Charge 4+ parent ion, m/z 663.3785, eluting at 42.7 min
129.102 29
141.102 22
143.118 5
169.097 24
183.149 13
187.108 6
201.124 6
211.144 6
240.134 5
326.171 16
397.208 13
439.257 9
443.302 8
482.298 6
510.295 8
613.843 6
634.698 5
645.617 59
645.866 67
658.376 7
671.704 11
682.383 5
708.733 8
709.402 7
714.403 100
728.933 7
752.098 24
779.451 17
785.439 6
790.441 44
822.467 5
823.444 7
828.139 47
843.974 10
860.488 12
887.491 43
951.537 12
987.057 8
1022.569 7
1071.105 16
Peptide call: APLDLPAAKSETEALEELRSILRK
Posterior probability: 0.99
Explained intensity: 91%
Backbone bonds with an ion: 13 of 23
Neutral mass: 2649.485 Da
Residues the ladder does not order: E13-E17, L18-K24
Peak annotations:
y19^3+ 714.403
y23^4+ isotope 645.866
y23^4+ 645.617
y22^3+ 828.139
y21^3+ 790.441
y15^2+ 887.491
y1-H2O 129.102
b2 169.097
y20^3+ 752.098
a2 141.102
y13^2+ 779.451
y19^2+ 1071.105
internal PLD 326.171
internal PL-CO 183.149
b4 397.208
y16^2+ 951.537
y23^3+ 860.488
y14^2+ 843.974
b9^2+ 439.257
b5 510.295
y17^2+ 987.057
y7^2+ 443.302
y12^2+ 728.933
y18^2+ 1022.569
y17^3+ 658.376
a5 482.298
internal PL 211.144
internal SI 201.124
internal PAA 240.134
y16^3+ 634.698

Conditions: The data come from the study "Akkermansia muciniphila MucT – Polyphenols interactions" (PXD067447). Species of origin: Akkermansia muciniphila ATCC BAA-835. Protease: trypsin. Fragment spectra were generated by HCD and measured on Orbitrap Exploris 480.